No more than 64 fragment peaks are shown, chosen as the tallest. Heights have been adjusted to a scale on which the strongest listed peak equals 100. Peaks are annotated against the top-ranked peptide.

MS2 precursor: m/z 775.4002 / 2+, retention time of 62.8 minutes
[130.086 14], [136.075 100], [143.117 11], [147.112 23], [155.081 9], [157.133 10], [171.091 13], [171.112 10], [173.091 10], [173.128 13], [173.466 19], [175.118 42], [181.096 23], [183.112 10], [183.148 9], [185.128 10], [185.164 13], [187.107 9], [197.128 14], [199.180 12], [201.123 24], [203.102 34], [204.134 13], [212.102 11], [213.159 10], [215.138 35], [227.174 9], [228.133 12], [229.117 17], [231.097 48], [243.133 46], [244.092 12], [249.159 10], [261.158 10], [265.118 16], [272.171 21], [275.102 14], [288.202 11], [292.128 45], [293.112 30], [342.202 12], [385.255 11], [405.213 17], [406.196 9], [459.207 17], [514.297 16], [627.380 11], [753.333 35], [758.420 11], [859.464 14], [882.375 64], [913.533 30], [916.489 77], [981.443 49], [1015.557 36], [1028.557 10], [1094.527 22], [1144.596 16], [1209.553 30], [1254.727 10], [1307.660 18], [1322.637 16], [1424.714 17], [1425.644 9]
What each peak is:
136.075 → immonium Y
175.118 → y1
215.138 → a2
243.133 → b2
272.171 → y2
385.255 → y3
406.196 → b3
514.297 → y4
627.380 → y5
758.420 → y6
859.464 → y7
916.489 → y8
1015.557 → y9
1144.596 → y10
1307.660 → y11
Rank 1: LEYEVGTMIEIPR
Conf.: near certain, 99%
Modifications: none
Elemental formula: C69H112N16O22S
Precursor mass error: +0.0 ppm
Share of listed intensity explained: 34%
Backbone bonds with an ion: 11 of 12
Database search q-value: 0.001
Precursor neutral mass: 1548.786 Da
Peptide ends: one end was not made by the enzyme
Residues the ladder does not order: L1-E2

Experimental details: Proteins were subjected to digestion with trypsin. Data were collected with HCD fragmentation on Orbitrap Fusion.